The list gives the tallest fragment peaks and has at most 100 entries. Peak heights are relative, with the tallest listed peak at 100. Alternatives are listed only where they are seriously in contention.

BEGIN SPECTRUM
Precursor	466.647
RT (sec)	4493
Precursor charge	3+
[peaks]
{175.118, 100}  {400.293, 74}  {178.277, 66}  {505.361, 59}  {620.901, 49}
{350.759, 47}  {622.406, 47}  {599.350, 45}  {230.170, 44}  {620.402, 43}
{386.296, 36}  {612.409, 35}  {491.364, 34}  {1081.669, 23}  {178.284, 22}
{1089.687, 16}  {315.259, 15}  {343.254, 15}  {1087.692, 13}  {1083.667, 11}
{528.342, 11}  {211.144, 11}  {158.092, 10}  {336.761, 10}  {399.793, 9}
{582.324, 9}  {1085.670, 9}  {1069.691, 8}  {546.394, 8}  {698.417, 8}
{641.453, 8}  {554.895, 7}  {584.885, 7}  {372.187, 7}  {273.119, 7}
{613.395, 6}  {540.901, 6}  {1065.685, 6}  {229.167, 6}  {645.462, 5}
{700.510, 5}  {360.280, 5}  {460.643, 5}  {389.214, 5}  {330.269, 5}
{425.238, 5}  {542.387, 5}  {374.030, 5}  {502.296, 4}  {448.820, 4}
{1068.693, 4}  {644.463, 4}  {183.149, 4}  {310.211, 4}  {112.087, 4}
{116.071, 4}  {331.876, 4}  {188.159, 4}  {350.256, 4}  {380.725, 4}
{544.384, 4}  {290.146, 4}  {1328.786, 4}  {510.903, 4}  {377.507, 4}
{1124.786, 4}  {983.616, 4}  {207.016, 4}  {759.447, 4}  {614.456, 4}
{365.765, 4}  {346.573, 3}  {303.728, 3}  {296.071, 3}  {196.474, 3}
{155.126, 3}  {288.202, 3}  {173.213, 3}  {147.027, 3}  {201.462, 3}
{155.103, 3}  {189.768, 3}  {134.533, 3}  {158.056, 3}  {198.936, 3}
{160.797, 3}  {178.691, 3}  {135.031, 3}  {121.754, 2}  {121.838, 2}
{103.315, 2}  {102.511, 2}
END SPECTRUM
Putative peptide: [TMT6plex]-LK[TMT6plex]VPLVDR (secure)
Mods: a TMT 6/10/11-plex tag on the N-terminus and a TMT 6/10/11-plex tag on K2; Calculated mass: 1396.9172 Da; Share of listed intensity explained: 48%; Cleavages seen: 7 of 7; Protein match: Coagulation factor IX (F9, P19540); Measured neutral mass: 1396.919 Da; Termini: one end was not made by the enzyme
Fragment ions: y1 = 175.12; b3^2 = 400.29; b5^2 = 505.36; b2^2 = 350.76; y5 = 599.35; whole tag = 230.17; b7^2 = 612.41; a1 = 315.26; b1 = 343.25; y7^2 = 528.34; internal PL = 211.14; y1-17 = 158.09; y5-17 = 582.32; y6 = 698.42; b6^2 = 554.90; y3-17 = 372.19; y2-17 = 273.12; b2 = 700.51; precursor-18^3 = 460.64; y3 = 389.21; internal PLVD = 425.24; y4 = 502.30; b4^2 = 448.82; internal PL-28 = 183.15; internal VPL = 310.21; imm. R-17 = 112.09; y2 = 290.15

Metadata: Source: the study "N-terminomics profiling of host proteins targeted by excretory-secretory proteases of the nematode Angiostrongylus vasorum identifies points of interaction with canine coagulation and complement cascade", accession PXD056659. Organisms in this study: Canis lupus familiaris and Angiostrongylus vasorum. The sample: material: serum; health: healthy; tmt channels: Angiostrongylus vasorum ESP-treated and PBS control, 5 dogs each; extract: post-polymer N-terminal peptides (TAILS). The peptides come from proteins digested with trypsin. Instrument used: Orbitrap Fusion Lumos. Fragmentation used: HCD.